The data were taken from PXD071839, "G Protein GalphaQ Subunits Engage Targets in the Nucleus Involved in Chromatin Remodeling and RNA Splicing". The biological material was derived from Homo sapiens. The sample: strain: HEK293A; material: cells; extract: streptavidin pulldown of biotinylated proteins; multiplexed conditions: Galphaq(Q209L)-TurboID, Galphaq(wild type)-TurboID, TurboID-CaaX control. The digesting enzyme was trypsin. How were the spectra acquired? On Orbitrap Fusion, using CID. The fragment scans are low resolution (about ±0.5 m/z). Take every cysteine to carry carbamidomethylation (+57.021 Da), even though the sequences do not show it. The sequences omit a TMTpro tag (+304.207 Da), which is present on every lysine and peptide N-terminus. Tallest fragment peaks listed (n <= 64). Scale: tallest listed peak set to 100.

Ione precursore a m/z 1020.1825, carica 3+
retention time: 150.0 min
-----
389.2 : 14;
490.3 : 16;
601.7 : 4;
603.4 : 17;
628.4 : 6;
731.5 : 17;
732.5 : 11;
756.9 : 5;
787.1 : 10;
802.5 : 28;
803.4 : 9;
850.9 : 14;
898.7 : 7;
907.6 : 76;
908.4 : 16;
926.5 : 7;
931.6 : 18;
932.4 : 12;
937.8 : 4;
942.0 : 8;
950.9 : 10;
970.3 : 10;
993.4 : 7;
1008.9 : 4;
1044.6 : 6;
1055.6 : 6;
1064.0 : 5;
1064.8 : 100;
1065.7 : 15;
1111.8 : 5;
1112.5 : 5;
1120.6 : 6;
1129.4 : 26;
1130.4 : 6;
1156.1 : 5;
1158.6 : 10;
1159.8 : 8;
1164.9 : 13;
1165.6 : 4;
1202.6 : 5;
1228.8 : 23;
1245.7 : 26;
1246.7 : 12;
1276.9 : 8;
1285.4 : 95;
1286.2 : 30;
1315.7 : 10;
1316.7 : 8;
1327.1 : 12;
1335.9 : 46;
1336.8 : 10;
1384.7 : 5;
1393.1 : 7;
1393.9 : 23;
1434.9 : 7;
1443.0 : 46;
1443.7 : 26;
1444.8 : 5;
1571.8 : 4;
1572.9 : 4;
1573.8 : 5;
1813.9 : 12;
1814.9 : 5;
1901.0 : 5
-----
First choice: YCGQLQ(deam)M(ox)IQEQISNLEAQITDVR [85%] / YCGQ(deam)LQM(ox)IQEQISNLEAQITDVR [10%]
PTMs: deamidation on Q6 and oxidation on M7 | Elemental formula: C123[13C]7H213N33[15N]2O45S2 | Error: +6.0 ppm | Matched intensity: 77% | Bond coverage: 18 of 22 | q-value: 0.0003 | Protein: Keratin, type I cytoskeletal 9 (KRT9, P35527) | Organism: Homo sapiens | Residues the ladder does not order: Y1-C2, G3-L5, Q6-M7
Peak labels under the best match:
-----
389.2 : 14 [y3];
490.3 : 16 [y4];
601.7 : 4 [unknown];
603.4 : 17 [y5];
628.4 : 6 [b2];
731.5 : 17 [y6];
732.5 : 11 [unknown];
756.9 : 5 [unknown];
787.1 : 10 [b10++];
802.5 : 28 [y7];
803.4 : 9 [y7 13C];
850.9 : 14 [b11++];
898.7 : 7 [unknown];
907.6 : 76 [b12++];
908.4 : 16 [unknown];
926.5 : 7 [b5];
931.6 : 18 [y8];
932.4 : 12 [y8 13C];
937.8 : 4 [unknown];
942.0 : 8 [b13-H2O++];
950.9 : 10 [b13++];
970.3 : 10 [unknown];
993.4 : 7 [unknown];
1008.9 : 4 [unknown];
1044.6 : 6 [y9];
1055.6 : 6 [unknown];
1064.0 : 5 [unknown];
1064.8 : 100 [b15++];
1065.7 : 15 [unknown];
1111.8 : 5 [unknown];
1112.5 : 5 [unknown];
1120.6 : 6 [unknown];
1129.4 : 26 [b16++];
1130.4 : 6 [unknown];
1156.1 : 5 [unknown];
1158.6 : 10 [y10];
1159.8 : 8 [y10 13C];
1164.9 : 13 [b17++];
1165.6 : 4 [unknown];
1202.6 : 5 [b7];
1228.8 : 23 [b18++];
1245.7 : 26 [y11];
1246.7 : 12 [y11 13C];
1276.9 : 8 [unknown];
1285.4 : 95 [b19++];
1286.2 : 30 [unknown];
1315.7 : 10 [b8];
1316.7 : 8 [b8 13C];
1327.1 : 12 [b20-H2O++ or b20-NH3++];
1335.9 : 46 [b20++];
1336.8 : 10 [unknown];
1384.7 : 5 [unknown];
1393.1 : 7 [b21++];
1393.9 : 23 [unknown];
1434.9 : 7 [unknown];
1443.0 : 46 [b22++];
1443.7 : 26 [b9];
1444.8 : 5 [b9 13C];
1571.8 : 4 [unknown];
1572.9 : 4 [unknown];
1573.8 : 5 [unknown];
1813.9 : 12 [b12];
1814.9 : 5 [b12 13C];
1901.0 : 5 [b13]
-----